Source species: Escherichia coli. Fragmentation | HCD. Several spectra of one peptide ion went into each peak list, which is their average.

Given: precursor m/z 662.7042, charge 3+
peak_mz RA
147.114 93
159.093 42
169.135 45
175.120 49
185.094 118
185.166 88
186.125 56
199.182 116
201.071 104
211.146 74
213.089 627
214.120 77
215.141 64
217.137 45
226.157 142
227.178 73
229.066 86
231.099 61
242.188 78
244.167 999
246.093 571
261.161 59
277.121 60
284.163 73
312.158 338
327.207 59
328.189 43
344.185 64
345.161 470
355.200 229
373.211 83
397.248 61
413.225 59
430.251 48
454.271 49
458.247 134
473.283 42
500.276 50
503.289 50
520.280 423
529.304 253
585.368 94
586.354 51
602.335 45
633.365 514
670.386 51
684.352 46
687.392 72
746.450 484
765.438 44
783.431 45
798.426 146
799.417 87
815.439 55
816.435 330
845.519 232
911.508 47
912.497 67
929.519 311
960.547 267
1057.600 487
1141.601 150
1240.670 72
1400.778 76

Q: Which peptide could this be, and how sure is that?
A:
1. MNVIKTEIPDVLIFEPK [99%]

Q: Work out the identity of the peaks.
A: y1 at 147.114, internal-PD-CO at 185.094, internal-NV-CO at 186.125, internal-LI-CO at 199.182, internal-IP at 211.146, internal-PD at 213.089, internal-NV at 214.120, y2-H2O at 226.157, internal-LI at 227.178, b2-NH3 at 229.066, internal-TE at 231.099, internal-IK at 242.188, y2 at 244.167, b2 at 246.093, internal-IF at 261.161, internal-FE at 277.121, internal-PDV at 312.158, internal-NVI at 327.207, internal-DVL at 328.189, internal-TEI at 344.185, b3 at 345.161, y3-H2O at 355.200, y3 at 373.211, a4 at 430.251, b4 at 458.247, internal-LIFE at 503.289, y4 at 520.280, y9++ at 529.304, y5 at 633.365, b6 at 687.392, y6 at 746.450, b7-H2O at 798.426, b7-H2O isotope at 799.417, b7 at 816.435, y7 at 845.519, b8-H2O at 911.508, b8-NH3 at 912.497, b8 at 929.519, y8 at 960.547, y9 at 1057.600, b10 at 1141.601, b11 at 1240.670, y12 at 1400.778